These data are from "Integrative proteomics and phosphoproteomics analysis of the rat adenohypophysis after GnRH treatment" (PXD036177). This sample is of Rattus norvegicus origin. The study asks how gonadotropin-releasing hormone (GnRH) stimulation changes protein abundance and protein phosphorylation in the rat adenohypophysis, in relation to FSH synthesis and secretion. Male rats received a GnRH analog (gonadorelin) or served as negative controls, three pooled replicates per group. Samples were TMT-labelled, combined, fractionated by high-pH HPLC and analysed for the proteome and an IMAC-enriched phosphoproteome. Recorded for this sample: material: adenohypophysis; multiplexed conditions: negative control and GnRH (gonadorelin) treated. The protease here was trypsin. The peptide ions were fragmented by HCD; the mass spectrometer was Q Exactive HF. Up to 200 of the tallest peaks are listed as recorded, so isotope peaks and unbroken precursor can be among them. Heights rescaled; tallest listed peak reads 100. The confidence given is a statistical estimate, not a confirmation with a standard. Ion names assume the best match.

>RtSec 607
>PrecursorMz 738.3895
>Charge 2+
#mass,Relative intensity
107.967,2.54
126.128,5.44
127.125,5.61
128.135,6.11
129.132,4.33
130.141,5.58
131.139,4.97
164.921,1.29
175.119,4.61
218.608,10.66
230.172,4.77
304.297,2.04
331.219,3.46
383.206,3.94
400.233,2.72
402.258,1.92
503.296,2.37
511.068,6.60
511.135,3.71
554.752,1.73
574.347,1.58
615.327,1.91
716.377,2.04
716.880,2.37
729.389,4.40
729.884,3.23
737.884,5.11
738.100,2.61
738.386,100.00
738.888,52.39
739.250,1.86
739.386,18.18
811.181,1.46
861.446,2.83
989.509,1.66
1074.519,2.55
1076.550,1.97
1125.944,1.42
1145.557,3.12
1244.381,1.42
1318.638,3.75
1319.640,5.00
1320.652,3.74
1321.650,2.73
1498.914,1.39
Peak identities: y(1) = 175.119, y(4) = 400.233, y(6) = 615.327, y(11) = 1074.519, y(12) = 1145.557, b(1) = 331.219, b(2) = 402.258, b(3) = 503.296, b(4) = 574.347, b(7) = 861.446, b(8) = 989.509, b(9) = 1076.550, y(4)-NH3 = 383.206, prec-H2O 2+ = 729.389, prec 2+ = 738.386, cleaved tag = 230.172, reporter ion = 126.128, reporter ion = 127.125, reporter ion = 128.135, reporter ion = 129.132, reporter ion = 130.141, reporter ion = 131.139, prec 2+ isotope = 738.888, prec 2+ 2nd isotope = 739.386
Candidate peptides: {"[+229.1629]-TATATGEQSPGAR": "confident"}
Molecular formula: C57[13C]4H103N18[15N]O23 | Monoisotopic mass: 1474.7579 Da | Precursor error: +4.5 ppm | Cleavages seen: 8 of 12 | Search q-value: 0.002 | Measured neutral mass: 1474.764 Da | Stretches of unproven order: T5-E7, P10-A12